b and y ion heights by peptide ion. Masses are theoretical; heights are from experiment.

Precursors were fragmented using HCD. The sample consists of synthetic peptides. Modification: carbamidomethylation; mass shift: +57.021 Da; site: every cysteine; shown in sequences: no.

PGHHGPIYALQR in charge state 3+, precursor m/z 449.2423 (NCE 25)
155.081(10) [b2]; 175.119(9) [y1]; 208.634(3) [y3(2+)]; 215.103(5) [b4(2+)]; 243.614(18) [b5(2+)]; 244.153(3) [y4(2+)];
292.140(38) [b3]; 303.178(18) [y2]; 325.685(27) [y5(2+)]; 348.682(71) [b7(2+)]; 416.262(45) [y3]; 429.199(13) [b4];
430.214(52) [b8(2+)]; 430.753(9) [y7(2+)]; 459.264(8) [y8(2+)]; 465.733(35) [b9(2+)]; 486.221(21) [b5]; 487.299(89) [y4];
522.275(6) [b10(2+)]; 527.793(22) [y9(2+)]; 586.304(2) [b11(2+)]; 596.323(9) [y10(2+)]; 624.833(26) [y11(2+)]; 650.362(100) [y5];
696.358(20) [b7]; 763.446(13) [y6]; 859.421(5) [b8]; 860.499(6) [y7]; 917.520(9) [y8]; 930.458(3) [b9];
1054.579(2) [y9]

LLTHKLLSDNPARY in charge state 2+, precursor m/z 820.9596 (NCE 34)
182.081(1) [y1]; 227.175(20) [b2]; 328.223(5) [b3]; 338.182(4) [y2]; 409.219(2) [y3]; 465.282(16) [b4];
506.272(21) [y4]; 588.822(11) [y10(2+)]; 593.377(34) [b5]; 616.854(1) [b11(2+)]; 620.315(81) [y5]; 657.352(26) [y11(2+)];
706.461(20) [b6]; 707.875(16) [y12(2+)]; 730.423(4) [b13(2+)]; 735.342(10) [y6]; 764.418(4) [y13(2+)]; 819.545(6) [b7];
822.374(42) [y7]; 906.577(1) [b8]; 935.458(62) [y8]; 1021.604(4) [b9]; 1048.542(100) [y9]; 1135.647(2) [b10];
1176.637(59) [y10]; 1313.696(11) [y11]; 1414.744(8) [y12]; 1527.828(1) [y13]

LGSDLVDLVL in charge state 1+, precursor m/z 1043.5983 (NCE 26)
231.170(2) [y2]; 373.172(17) [b4]; 486.256(22) [b5]; 585.324(41) [b6]; 700.351(74) [b7]; 813.435(100) [b8];
912.504(74) [b9]

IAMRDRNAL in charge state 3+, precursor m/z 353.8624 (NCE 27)
132.102(3) [y1]; 185.128(1) [b2]; 203.139(1) [y2]; 429.224(1) [b7(2+)]; 438.229(14) [y7(2+)]; 464.743(1) [b8(2+)];
473.283(4) [y4]; 473.748(100) [y8(2+)]; 588.310(2) [y5]

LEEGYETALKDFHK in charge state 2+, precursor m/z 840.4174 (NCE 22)
147.113(16) [y1]; 243.134(15) [b2]; 284.172(13) [y2]; 431.240(47) [y3]; 546.267(21) [y4]; 654.833(33) [y11(2+)];
719.354(100) [y12(2+)]; 767.365(46) [b13(2+)]; 783.875(13) [y13(2+)]; 858.483(21) [y7]; 959.531(22) [y8]; 1088.573(14) [y9];
1249.595(39) [b11]

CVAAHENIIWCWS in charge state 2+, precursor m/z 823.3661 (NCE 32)
292.129(26) [y2]; 452.160(21) [y3]; 539.240(11) [b5]; 668.282(28) [b6]; 677.805(15) [b11(2+)]; 782.325(54) [b7];
895.409(100) [b8]; 1008.493(96) [b9]; 1194.572(35) [b10]; 1354.603(27) [b11]

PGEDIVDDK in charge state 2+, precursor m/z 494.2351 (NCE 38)
147.113(100) [y1]; 155.081(61) [b2]; 262.140(99) [y2]; 284.124(28) [b3]; 377.167(60) [y3]; 399.151(78) [b4];
476.235(45) [y4]; 512.235(22) [b5]; 589.319(26) [y5]; 704.346(18) [y6]; 726.330(8) [b7]; 833.389(16) [y7];
890.410(61) [y8]

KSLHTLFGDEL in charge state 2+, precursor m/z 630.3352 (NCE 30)
132.102(38) [y1]; 216.134(6) [b2]; 284.166(32) [b5(2+)]; 329.218(12) [b3]; 376.171(12) [y3]; 414.242(12) [b7(2+)];
466.277(44) [b4]; 500.267(94) [b9(2+)]; 564.788(100) [b10(2+)]; 567.325(12) [b5]; 580.261(24) [y5]; 680.409(34) [b6];
693.345(7) [y6]; 794.393(8) [y7]; 827.477(40) [b7]; 884.499(19) [b8]; 999.526(61) [b9]; 1044.536(7) [y9];
1128.568(43) [b10]